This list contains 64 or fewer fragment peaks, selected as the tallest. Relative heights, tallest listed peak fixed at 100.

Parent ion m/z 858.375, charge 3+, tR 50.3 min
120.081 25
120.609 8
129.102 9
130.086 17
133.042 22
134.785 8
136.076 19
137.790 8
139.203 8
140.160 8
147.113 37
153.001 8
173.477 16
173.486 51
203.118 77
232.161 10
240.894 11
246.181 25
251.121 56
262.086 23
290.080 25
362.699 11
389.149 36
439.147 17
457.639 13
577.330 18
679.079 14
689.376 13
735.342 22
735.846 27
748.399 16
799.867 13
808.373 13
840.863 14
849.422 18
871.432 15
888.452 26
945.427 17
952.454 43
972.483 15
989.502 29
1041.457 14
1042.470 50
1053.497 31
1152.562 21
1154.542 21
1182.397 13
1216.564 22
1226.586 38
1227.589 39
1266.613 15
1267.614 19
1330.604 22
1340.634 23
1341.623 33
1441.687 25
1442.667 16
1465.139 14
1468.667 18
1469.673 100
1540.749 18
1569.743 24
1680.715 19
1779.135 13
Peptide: FMC[+57.0215]EVQVEGYNYTGM[+15.9949]GNSTNKK
Confidence: 90%
Mods: carbamidomethylation on C3 and oxidation on M15
Calculated monoisotopic mass: 2572.1032 Da
Intensity explained: 37%
Backbone bonds with an ion: 8 of 21
Protein: ATP-dependent RNA helicase A (DHX9, Q08211)
Protein positions: 34-55
Protein's organism: Homo sapiens
Neutral mass: 2572.103 Da
Residues whose order the peaks leave open: F1-C3, E4-Y10, G14-M15, G16-N17, S18-K21
Interpreted peaks: immonium F at 120.081; y1-H2O at 129.102; y1-NH3 at 130.086; immonium C(cam) at 133.042; immonium Y at 136.076; y1 at 147.113; a2 at 251.121; int(GM[+15.9949]G) at 262.086; int(C[+57.0215]EV) at 389.149; b3 at 439.147; y5 at 577.330; y7 at 748.399; y9-CH4SO at 888.452; y17-NH3²⁺ at 945.427; y9 at 952.454; y10-CH4SO at 989.502; y10 at 1053.497; y11-CH4SO at 1152.562; y11 at 1216.564; y12-CH4SO at 1266.613; y12-CH4SO 13C at 1267.614; y12 at 1330.604

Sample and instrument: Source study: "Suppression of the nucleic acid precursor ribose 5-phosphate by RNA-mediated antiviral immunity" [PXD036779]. Organism(s): Homo sapiens. Experimental condition: strain: HEK293 (PKR suppressed); material: cells; time: 48 h after transfection; extract: GFP-Trap pull-down, tryptic digest. Digested with trypsin. Measured on Orbitrap Fusion.